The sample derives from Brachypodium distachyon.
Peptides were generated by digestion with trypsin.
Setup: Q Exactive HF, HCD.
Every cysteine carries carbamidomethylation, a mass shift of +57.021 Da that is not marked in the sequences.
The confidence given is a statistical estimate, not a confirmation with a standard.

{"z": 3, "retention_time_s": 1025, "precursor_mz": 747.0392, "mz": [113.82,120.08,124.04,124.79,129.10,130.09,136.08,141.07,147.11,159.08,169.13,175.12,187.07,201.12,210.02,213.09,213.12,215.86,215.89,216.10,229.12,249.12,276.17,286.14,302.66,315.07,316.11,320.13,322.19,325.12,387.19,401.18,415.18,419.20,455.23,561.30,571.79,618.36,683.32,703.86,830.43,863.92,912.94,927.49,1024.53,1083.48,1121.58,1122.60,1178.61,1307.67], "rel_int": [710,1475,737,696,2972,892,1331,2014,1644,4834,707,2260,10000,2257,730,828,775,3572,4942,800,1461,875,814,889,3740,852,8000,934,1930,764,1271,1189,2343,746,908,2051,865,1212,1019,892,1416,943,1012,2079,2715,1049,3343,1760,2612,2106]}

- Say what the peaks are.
  147.11: y1 +K, 618.36: y5, 830.43: y7 +PD, 927.49: y8 +P, 1024.53: y9 +P, 1121.58: y10 +P, 561.30: y10^2+, 1178.61: y11 +G, 1307.67: y12 +E, 703.86: y13^2+ +V, 187.07: b2 +GE, 316.11: b3 +E, 415.18: b4 +V, 129.10: y1-H2O, 130.09: y1-NH3, 159.08: a2, 387.19: a4, 201.12: int TV, 213.09: int PD, 229.12: int EV, 320.13: int SMT, 419.20: int VSMT

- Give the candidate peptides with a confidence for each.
  GEEVVSMTVEGPPPPDESRVK [very high, 99%]

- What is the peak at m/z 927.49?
  The peak at m/z 927.49 is y8: the last 8 residues (PPDESRVK), charge 1+.

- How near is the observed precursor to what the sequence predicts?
  The deviation from the calculated m/z of 747.0352 is +5.3 ppm.

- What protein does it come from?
  Small nuclear ribonucleoprotein-associated protein (LOC106865937, A0A0Q3S6F6), residues 76 to 96.

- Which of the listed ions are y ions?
  y1, y5, y7, y8, y9, y10, y11, y12 and y13.